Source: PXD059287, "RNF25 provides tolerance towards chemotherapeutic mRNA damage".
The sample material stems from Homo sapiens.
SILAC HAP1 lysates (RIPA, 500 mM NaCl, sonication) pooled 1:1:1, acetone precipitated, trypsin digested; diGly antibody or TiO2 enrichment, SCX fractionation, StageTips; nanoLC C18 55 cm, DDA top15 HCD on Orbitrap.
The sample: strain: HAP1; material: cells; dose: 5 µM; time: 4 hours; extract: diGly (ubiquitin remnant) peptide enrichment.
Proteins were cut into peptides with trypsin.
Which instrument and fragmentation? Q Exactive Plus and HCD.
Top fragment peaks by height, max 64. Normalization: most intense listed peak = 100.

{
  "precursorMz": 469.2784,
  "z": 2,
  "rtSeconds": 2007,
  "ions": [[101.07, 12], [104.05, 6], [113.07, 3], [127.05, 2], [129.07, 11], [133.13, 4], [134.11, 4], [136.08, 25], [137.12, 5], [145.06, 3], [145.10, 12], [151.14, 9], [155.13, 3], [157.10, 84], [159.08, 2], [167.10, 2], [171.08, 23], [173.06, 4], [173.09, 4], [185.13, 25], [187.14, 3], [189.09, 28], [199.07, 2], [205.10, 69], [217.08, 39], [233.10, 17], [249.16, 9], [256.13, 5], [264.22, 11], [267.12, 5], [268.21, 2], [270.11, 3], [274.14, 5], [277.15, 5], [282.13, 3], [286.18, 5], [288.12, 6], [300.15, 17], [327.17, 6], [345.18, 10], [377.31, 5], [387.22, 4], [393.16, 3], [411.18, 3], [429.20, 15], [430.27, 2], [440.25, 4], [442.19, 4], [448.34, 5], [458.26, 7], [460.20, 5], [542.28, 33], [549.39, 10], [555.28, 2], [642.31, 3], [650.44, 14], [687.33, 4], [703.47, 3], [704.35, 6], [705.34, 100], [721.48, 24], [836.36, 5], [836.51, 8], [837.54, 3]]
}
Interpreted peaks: {"y1-H2O": 133.13, "y1-NH3": 134.11, "y1": 151.14, "a2": 189.09, "b2-H2O": 199.07, "b2": 217.08, "internal ATT-H2O": 256.13, "y2": 264.22, "b3-H2O": 270.11, "internal ATT": 274.14, "internal TAI": 286.18, "b3": 288.12, "internal ATTA": 345.18, "y3": 377.31, "internal TTAI": 387.22, "y4": 448.34, "y5": 549.39, "y6": 650.44, "y7-H2O": 703.47, "y7": 721.48, "y8": 836.51}
Peptide candidates:
  TDATTAIIK[+4.0251] - very high, 99%
Share of listed intensity explained: 27%; Bond coverage: 8 of 8; Protein match: E3 ubiquitin-protein ligase HUWE1 (HUWE1, Q7Z6Z7); Position in protein: 675-683; Protein's organism: Homo sapiens; Precursor neutral mass: 936.542 Da